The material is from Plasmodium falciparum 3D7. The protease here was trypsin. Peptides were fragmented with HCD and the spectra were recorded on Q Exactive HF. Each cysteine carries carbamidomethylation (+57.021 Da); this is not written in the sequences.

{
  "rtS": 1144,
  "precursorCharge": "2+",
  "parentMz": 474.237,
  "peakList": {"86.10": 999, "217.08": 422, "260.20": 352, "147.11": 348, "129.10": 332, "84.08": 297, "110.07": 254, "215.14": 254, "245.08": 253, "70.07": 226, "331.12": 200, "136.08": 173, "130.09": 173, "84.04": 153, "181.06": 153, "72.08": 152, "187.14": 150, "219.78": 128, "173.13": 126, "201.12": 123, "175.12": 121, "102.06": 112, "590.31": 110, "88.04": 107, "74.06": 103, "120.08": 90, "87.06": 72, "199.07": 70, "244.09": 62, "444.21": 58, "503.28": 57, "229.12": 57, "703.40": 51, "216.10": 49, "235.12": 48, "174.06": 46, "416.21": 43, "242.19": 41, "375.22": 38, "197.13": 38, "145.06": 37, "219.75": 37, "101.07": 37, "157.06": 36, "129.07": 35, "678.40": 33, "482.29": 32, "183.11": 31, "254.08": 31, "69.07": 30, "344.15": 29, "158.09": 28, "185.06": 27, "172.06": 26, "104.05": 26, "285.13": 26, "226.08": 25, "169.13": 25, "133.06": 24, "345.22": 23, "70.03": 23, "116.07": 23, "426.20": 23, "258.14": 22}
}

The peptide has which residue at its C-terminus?
K, that is, lysine.

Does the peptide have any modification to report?
Nope.

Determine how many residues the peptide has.
The peptide has 9 residues.

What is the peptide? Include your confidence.
DELSGADIK
Probability correct: 0.99

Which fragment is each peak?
{"147.11": "y1", "260.20": "y2", "375.22": "y3", "503.28": "y5", "590.31": "y6", "703.40": "y7", "245.08": "b2", "129.10": "y1-H2O", "130.09": "y1-NH3", "242.19": "y2-H2O", "88.04": "a1", "217.08": "a2", "216.10": "internal SGA", "244.09": "internal GAD", "258.14": "internal LSG", "331.12": "internal SGAD", "84.04": "imm E-H2O", "84.08": "imm K-NH3", "86.10": "imm L/I", "102.06": "imm E"}